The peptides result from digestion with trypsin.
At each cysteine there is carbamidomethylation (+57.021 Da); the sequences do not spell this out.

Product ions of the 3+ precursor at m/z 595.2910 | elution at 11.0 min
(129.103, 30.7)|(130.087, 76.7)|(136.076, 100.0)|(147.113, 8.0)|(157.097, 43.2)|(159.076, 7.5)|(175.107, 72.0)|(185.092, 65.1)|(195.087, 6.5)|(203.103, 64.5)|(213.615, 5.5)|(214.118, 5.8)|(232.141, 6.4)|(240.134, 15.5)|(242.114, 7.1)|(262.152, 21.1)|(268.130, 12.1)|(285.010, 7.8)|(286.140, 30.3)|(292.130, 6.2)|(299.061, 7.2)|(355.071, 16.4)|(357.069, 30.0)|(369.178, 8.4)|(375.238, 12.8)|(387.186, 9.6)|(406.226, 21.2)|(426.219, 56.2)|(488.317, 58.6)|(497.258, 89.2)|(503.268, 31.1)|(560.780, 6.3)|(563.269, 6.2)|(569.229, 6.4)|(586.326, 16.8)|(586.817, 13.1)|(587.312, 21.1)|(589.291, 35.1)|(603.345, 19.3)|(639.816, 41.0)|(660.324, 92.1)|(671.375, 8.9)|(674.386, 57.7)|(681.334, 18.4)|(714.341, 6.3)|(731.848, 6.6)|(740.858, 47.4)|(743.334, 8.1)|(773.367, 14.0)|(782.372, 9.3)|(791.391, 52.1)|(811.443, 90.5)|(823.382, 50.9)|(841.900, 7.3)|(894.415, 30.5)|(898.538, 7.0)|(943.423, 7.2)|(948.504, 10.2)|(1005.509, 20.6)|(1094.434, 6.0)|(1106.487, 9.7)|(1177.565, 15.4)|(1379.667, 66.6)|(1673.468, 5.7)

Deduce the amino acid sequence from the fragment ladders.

The precursor, m/z 595.2910 with charge state 3+, has neutral mass 1782.851 Da.

y series (read from the C-terminus; start 19.018, water plus a proton):
y2 262.152: +243.134 = a gap (could be D + K, or R + S, in either order)
y3 375.238: +113.086 = L/I
y4 488.317: +113.079 = L/I
y5 603.345: +115.028 = D
y6 674.386: +71.041 = A
y7 811.443: +137.057 = H
y8 948.504: +137.061 = H
y9 1005.509: +57.005 = G
y11 1177.565: +172.056 = a gap (could be D + G, in either order)
y13 1379.667: +202.102 = maybe T + T
What is left from the last y ion to MH+: 404.19 = a gap, left open

From these steps alone: <404.19><202.102><172.056>GHHADLL<243.134>. Leu and Ile weigh the same, so both are written L.

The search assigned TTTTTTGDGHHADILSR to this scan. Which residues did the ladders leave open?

404.19: TTTT, 404.191 by calculation
202.102: TT, 202.095 by calculation
172.056: GD, 172.048 by calculation
243.134: SR, 243.133 by calculation
Its calculated mass is 1782.850 Da, and the precursor gives 1782.851.

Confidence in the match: firm
Ions assigned: internal-TG (159.076); a2 (175.107); b2-H2O (185.092); internal-GH (195.087); b2 (203.103); y2 (262.152); b3-H2O (286.140); y3 (375.238); b4-H2O (387.186); y7^2+ (406.226); y4 (488.317); y9^2+ (503.268); y10^2+ (560.780); y5-NH3 (586.326); y11^2+ (589.291); y5 (603.345); y12^2+ (639.816); y6 (674.386); y13-H2O^2+ (681.334); y14-H2O^2+ (731.848); y14^2+ (740.858); y15-H2O^2+ (782.372); y15^2+ (791.391); y7 (811.443); y16^2+ (841.900); y8 (948.504); y9 (1005.509); y11 (1177.565); y13 (1379.667)